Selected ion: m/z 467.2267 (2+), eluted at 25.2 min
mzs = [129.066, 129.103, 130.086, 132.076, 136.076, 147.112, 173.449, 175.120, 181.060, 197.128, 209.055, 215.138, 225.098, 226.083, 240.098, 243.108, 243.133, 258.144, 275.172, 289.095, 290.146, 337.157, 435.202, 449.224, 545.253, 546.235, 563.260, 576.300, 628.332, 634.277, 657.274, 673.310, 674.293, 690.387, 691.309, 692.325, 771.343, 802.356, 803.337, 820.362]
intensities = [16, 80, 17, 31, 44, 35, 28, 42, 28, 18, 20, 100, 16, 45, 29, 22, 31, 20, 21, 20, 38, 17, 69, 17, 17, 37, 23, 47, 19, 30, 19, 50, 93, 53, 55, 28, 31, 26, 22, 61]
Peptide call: LEQQC(cam)QK - high
Modified residues: carbamidomethylation on C5; Chemical formula: C37H64N12O14S; Calculated mass: 932.4386 Da; Mass error: +0.3 ppm; Explained intensity: 51%; Backbone bonds with an ion: 6 of 6; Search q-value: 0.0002; Precursor neutral mass: 932.439 Da; Residues the ladder does not order: none
Peaks accounted for:
y(1)-H2O	129.103
y(1)-NH3	130.086
y(1)	147.112
a(2)	215.138
b(2)	243.133
y(2)-NH3	258.144
y(2)	275.172
internal QC(cam)	289.095
y(3)	435.202
y(4)-H2O	545.253
y(4)-NH3	546.235
y(4)	563.260
y(5)-NH3	674.293
y(5)	691.309
y(6)-H2O	802.356
y(6)-NH3	803.337
y(6)	820.362

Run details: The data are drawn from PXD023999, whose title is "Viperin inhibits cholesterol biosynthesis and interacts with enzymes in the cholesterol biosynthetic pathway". This one is from Homo sapiens. Experimental condition: strain: HEK293T; material: cells; genotype: 3x-FLAG empty vector; treatment: anti-FLAG pull-down; extract: anti-FLAG immunoprecipitation. Enzyme used for proteolysis: trypsin. For these measurements the instrument was Orbitrap Fusion and fragmentation was done by HCD.